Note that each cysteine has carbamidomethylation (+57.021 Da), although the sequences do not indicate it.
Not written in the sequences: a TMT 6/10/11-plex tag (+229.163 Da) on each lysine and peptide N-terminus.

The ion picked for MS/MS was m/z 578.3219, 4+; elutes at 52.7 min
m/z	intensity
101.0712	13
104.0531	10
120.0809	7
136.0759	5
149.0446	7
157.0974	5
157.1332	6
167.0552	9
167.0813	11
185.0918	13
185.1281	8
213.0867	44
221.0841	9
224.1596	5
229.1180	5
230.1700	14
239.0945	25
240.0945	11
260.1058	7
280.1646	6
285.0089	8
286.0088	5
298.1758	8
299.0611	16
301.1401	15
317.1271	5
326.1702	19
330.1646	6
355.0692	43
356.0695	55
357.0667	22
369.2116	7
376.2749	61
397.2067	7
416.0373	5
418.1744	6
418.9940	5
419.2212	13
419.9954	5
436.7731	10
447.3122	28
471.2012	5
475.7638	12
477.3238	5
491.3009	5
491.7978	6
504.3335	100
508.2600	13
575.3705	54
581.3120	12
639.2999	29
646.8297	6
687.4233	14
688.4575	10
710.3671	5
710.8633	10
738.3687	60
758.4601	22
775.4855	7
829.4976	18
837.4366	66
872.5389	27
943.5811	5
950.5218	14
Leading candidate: YDMVVLATGMQPSLAGAK (prob. 99%)
Mods: only the fixed ones; Error: +2.4 ppm; Matched intensity: 59%; From protein: CoB--CoM heterodisulfide reductase iron-sulfur subunit A family protein (DQK91_00235, A0A6P1ZKR0); Precursor neutral mass: 2309.258 Da
Peak annotations: 504.3335 y3, 837.4366 b5, 376.2749 y1, 738.3687 b4, 575.3705 y4, 639.2999 b3, 447.3122 y2, 872.5389 y7, 758.4601 y6-NH3, 950.5218 b6, 230.1700 intact tag, 508.2600 b2, 185.0918 int(PS), 101.0712 imm(Q), 167.0813 int(PS-H2O), 104.0531 imm(M), 688.4575 y5, 436.7731 y7²⁺, 185.1281 int(LA), 298.1758 int(PSL), 260.1058 int(MQ), 775.4855 y6, 369.2116 int(PSLA), 418.1744 int(TGMQ), 157.1332 int(LA-CO), 280.1646 int(PSL-H2O), 491.7978 y8-H2O²⁺, 136.0759 imm(Y), 157.0974 int(PS-CO), 317.1271 int(GMQ), 224.1596 y2²⁺

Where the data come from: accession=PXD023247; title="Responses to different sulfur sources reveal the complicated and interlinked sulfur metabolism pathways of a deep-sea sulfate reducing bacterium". This sample is of Oceanidesulfovibrio marinus origin. Sample details: run type: fraction series; strain: CS1; material: cells. Proteins were digested with trypsin. Setup: Q Exactive Plus, HCD.